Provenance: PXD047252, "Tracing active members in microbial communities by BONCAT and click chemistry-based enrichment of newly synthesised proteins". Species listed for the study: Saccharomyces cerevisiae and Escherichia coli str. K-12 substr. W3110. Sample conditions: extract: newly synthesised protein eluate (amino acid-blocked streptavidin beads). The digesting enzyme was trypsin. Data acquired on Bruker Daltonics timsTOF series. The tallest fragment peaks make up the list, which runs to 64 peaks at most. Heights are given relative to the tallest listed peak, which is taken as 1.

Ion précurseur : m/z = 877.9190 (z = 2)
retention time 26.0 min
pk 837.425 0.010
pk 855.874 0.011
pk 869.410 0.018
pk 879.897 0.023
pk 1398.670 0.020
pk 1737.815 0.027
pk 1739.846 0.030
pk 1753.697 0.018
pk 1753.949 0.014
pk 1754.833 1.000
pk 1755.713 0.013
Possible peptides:
- VAADSETVDRAFSQMK (60%)
Neutral mass: 1753.823 Da
Peak annotations:
pk 837.425 0.010 [?]
pk 855.874 0.011 [?]
pk 869.410 0.018 [p-NH3 2+]
pk 879.897 0.023 [?]
pk 1398.670 0.020 [y12]
pk 1737.815 0.027 [?]
pk 1739.846 0.030 [?]
pk 1753.697 0.018 [?]
pk 1753.949 0.014 [?]
pk 1754.833 1.000 [p]
pk 1755.713 0.013 [?]